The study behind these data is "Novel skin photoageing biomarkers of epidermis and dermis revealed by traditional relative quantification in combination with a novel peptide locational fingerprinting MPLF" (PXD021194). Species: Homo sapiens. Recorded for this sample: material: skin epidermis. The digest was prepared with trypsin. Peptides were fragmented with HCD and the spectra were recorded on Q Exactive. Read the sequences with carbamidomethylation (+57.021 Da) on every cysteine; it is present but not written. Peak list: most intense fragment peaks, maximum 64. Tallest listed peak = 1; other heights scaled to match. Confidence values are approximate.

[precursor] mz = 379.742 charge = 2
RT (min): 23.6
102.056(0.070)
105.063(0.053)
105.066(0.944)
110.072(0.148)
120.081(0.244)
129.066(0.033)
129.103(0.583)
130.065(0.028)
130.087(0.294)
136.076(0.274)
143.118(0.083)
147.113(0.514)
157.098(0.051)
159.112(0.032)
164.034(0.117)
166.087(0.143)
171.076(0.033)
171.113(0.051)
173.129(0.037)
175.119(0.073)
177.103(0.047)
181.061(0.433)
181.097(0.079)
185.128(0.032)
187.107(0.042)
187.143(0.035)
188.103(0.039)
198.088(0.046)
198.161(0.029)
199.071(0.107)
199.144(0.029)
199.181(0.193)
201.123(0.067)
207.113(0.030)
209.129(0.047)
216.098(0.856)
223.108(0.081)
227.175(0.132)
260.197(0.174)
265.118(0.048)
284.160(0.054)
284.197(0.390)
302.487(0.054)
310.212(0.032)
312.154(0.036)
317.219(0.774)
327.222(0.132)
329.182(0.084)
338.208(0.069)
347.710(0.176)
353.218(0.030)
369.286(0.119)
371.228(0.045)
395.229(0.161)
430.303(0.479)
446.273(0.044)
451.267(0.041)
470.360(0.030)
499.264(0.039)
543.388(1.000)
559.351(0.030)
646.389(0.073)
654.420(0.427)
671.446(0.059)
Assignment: SQLIGLK
Estimated confidence: confident, 99%
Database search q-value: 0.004; Neutral mass: 757.469 Da; Peptide ends: one end was not made by the enzyme; Order not fixed by the main ion series: none
Identified fragments:
147.113: y1
260.197: y2
317.219: y3
430.303: y4
543.388: y5
671.446: y6
216.098: b2
329.182: b3
129.103: y1-H2O
130.087: y1-NH3
654.420: y6-NH3
198.088: b2-H2O
199.071: b2-NH3
312.154: b3-NH3
188.103: a2
371.228: precursor-NH3++
143.118: IG-CO internal
171.113: IG internal
199.181: LI-CO internal
227.175: LI internal
284.197: LIG internal